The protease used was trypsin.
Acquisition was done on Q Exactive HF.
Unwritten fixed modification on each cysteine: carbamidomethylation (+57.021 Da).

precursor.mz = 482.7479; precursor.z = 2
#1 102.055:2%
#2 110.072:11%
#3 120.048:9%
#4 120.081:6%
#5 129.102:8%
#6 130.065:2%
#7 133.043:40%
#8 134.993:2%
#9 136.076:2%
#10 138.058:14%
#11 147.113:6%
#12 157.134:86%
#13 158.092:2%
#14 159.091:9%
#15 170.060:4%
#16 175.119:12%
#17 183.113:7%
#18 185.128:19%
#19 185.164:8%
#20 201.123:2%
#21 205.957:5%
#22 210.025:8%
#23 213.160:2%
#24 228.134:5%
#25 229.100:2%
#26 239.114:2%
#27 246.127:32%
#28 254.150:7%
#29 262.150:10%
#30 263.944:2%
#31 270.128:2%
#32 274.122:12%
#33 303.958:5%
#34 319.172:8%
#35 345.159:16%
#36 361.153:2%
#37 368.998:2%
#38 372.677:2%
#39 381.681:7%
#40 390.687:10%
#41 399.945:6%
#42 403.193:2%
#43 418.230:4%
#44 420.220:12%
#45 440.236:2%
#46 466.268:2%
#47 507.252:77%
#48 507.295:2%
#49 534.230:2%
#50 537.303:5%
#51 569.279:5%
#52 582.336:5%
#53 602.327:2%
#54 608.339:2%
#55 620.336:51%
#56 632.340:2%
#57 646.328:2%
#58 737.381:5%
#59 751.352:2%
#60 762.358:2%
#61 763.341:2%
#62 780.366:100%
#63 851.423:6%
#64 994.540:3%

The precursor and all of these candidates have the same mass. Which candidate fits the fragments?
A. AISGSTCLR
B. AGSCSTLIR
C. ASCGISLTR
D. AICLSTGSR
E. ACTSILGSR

Final answer: D, AICLSTGSR. Ion types: b and y; matched: 4 for A, 1 for B, 1 for C, 11 for D and 4 for E.

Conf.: confident, 99%
Ion assignments:
133.043,imm. C(cam)
157.134,a(2)+
158.092,y(1)-NH3+
175.119,y(1)+
183.113,int LS-H2O
185.128,b(2)+
201.123,int LS
246.127,int IC-CO
262.150,y(2)+
274.122,int IC
319.172,y(3)+
345.159,b(3)+
361.153,int CLS
381.681,y(7)-H2O++
390.687,y(7)++
403.193,y(4)-NH3+
420.220,y(4)+
440.236,b(4)-H2O+
507.252,y(5)+
602.327,y(6)-H2O+
620.336,y(6)+
646.328,b(6)+
762.358,y(7)-H2O+
763.341,y(7)-NH3+
780.366,y(7)+